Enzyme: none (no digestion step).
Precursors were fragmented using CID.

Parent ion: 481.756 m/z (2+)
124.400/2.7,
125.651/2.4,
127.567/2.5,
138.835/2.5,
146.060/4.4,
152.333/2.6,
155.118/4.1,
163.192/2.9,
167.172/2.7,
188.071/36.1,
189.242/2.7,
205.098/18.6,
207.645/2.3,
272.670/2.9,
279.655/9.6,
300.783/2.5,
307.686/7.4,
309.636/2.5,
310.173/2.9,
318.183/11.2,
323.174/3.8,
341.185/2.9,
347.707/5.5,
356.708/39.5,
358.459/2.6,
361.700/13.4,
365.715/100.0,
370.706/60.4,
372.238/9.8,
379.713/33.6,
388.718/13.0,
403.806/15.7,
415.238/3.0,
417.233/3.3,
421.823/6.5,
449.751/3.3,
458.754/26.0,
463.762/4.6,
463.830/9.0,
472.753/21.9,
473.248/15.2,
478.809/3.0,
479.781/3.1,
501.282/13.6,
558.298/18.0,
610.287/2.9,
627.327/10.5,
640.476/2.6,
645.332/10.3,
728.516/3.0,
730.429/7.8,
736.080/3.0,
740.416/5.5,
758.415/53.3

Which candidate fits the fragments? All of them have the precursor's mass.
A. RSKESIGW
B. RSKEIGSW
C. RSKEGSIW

Candidate C. Number of matched b and y ions: 5 for A, 6 for B and 10 for C.

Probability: 90%
Peak annotations: {"205.098": "y1+", "279.655": "b5++", "318.183": "y2+", "323.174": "b6++", "370.706": "b7-H2O++", "372.238": "b3+", "379.713": "b7++", "472.753": "p-H2O++", "473.248": "p-NH3++", "501.282": "b4+", "558.298": "b5+", "627.327": "b6-H2O+", "645.332": "b6+", "730.429": "a7+", "740.416": "b7-H2O+", "758.415": "b7+"}